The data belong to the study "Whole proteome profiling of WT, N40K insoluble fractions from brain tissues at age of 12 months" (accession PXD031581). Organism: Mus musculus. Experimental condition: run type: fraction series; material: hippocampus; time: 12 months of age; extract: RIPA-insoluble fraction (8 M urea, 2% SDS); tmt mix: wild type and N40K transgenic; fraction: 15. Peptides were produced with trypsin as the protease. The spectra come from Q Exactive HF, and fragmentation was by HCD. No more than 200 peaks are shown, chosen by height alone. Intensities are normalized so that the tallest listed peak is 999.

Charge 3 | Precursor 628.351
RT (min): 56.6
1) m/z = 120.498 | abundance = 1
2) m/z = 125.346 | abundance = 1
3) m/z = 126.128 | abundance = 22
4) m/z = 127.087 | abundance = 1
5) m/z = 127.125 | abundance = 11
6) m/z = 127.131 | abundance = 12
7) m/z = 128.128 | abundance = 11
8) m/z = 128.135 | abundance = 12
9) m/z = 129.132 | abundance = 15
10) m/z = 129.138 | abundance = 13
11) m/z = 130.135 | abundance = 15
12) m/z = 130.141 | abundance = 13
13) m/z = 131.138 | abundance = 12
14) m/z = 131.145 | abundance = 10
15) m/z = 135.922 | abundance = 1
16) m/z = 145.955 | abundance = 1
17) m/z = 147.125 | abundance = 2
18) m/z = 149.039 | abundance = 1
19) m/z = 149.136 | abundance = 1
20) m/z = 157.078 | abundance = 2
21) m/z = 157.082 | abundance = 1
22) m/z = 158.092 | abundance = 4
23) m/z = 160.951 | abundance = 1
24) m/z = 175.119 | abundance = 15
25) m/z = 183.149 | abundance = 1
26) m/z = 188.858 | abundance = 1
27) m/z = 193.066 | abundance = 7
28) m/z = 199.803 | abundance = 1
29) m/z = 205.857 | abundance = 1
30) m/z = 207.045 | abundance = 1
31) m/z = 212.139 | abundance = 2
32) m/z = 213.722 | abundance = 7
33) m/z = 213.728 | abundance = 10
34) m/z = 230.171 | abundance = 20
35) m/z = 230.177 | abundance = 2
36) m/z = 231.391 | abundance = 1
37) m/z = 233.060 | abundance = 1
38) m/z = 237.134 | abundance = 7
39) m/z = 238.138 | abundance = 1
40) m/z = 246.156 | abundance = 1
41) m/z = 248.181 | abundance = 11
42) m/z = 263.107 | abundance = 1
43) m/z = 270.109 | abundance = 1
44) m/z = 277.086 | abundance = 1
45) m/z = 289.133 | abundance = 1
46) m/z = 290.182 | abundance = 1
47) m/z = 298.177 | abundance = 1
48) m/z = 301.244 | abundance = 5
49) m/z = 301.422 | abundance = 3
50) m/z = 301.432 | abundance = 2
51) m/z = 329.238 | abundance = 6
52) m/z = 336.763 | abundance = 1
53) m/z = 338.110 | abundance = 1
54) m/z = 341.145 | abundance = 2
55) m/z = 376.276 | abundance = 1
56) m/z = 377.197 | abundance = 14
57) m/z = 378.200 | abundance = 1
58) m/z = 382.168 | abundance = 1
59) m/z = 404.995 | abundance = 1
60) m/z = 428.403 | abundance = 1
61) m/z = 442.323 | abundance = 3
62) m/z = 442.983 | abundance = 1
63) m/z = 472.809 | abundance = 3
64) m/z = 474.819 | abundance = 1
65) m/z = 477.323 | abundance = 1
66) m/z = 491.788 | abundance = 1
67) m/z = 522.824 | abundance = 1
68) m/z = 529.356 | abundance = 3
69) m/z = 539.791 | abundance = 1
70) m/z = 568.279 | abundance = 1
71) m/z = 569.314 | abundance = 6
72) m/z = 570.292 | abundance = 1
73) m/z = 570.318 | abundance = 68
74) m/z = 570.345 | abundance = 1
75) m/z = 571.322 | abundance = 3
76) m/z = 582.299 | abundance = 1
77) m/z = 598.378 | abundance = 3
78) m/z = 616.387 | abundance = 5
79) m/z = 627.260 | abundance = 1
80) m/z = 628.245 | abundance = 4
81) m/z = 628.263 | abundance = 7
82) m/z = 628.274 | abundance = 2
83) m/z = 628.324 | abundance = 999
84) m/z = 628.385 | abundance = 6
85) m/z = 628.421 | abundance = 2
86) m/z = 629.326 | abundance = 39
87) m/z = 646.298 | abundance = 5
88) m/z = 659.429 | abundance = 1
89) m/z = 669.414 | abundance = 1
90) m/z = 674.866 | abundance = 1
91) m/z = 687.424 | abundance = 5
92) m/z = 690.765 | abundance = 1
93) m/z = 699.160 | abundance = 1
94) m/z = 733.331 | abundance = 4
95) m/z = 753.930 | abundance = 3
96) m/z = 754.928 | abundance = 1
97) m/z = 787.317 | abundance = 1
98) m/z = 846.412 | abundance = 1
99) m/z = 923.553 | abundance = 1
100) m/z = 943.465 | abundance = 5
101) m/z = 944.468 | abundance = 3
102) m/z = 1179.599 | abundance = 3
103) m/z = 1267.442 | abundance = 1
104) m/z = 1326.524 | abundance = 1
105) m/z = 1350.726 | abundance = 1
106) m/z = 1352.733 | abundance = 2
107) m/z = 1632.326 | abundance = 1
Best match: [TMT6plex]-VLSSAPRPLSPGDAMR
Certainty: secure
Elemental formula: C78[13C]4H140N23[15N]O24S | Calculated monoisotopic mass: 1882.0298 Da | Explained intensity: 18%
Marked peaks: [(126.128, "tag reporter"), (127.125, "tag reporter"), (127.131, "tag reporter"), (128.128, "tag reporter"), (128.135, "tag reporter"), (129.132, "tag reporter"), (129.138, "tag reporter"), (130.135, "tag reporter"), (130.141, "tag reporter"), (131.138, "tag reporter"), (131.145, "tag reporter"), (158.092, "y1-NH3"), (175.119, "y1"), (230.171, "cleaved tag"), (270.109, "internal-PGD"), (289.133, "y2-NH3"), (298.177, "internal-PLS"), (301.244, "a1"), (329.238, "b1"), (341.145, "internal-PGDA"), (377.197, "y3"), (378.200, "y3 isotope"), (442.323, "b2"), (529.356, "b3"), (598.378, "b4-H2O"), (616.387, "b4"), (646.298, "y6"), (659.429, "a5"), (669.414, "b5-H2O"), (687.424, "b5"), (733.331, "y7"), (753.930, "b13++"), (846.412, "y8"), (923.553, "b7-NH3"), (943.465, "y9"), (944.468, "y9 isotope"), (1179.599, "y11-NH3")]